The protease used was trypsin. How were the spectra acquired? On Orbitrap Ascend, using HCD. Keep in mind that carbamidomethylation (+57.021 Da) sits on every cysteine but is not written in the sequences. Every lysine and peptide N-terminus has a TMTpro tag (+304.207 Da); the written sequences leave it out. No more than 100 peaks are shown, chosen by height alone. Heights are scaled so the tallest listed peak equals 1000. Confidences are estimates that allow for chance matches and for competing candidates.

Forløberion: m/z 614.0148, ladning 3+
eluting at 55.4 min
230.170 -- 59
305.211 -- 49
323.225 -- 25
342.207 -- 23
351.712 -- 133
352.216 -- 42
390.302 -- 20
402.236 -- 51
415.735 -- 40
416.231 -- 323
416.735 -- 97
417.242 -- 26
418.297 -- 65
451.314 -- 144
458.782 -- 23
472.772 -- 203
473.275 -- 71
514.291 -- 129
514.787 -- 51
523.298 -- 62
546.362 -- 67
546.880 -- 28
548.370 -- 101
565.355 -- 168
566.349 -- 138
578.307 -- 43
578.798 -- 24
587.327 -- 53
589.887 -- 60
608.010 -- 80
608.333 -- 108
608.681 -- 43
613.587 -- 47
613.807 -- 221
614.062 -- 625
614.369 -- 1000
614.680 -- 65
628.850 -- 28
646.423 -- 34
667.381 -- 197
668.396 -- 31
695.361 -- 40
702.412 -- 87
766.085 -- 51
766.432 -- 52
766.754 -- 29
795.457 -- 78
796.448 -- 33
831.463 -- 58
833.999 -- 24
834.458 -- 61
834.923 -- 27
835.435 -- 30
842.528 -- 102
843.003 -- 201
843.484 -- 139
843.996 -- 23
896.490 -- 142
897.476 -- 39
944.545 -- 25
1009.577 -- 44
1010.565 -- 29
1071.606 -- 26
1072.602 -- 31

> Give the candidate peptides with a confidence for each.
IFHELTQTDK (secure)

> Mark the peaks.
intact tag (305.211); b3++ (351.712); b3++ isotope (352.216); a1 (390.302); b4++ (416.231); b4++ isotope (416.735); b1 (418.297); y1 (451.314); b5++ (472.772); b5++ isotope (473.275); b6-H2O++ (514.291); b6++ (523.298); b2 (565.355); y2 (566.349); b7++ (587.327); parent-H2O+++ (608.010); parent-NH3+++ (608.333); b8-H2O++ (628.850); y3 (667.381); b9++ (695.361); b3 (702.412); y4 (795.457); b4 (831.463); y5 (896.490); b5 (944.545); y6 (1009.577)

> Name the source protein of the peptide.
C-1-tetrahydrofolate synthase, cytoplasmic (MTHFD1, P11586, Homo sapiens), residues 464 to 473.

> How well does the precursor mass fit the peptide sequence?
m/z calculated: 614.0202. Resulting error: -8.8 ppm.

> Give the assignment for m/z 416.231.
The annotation at m/z 416.231 is b4++, which stands for the first 4 residues (IFHE), charge 2+.

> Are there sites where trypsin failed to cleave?
There are none.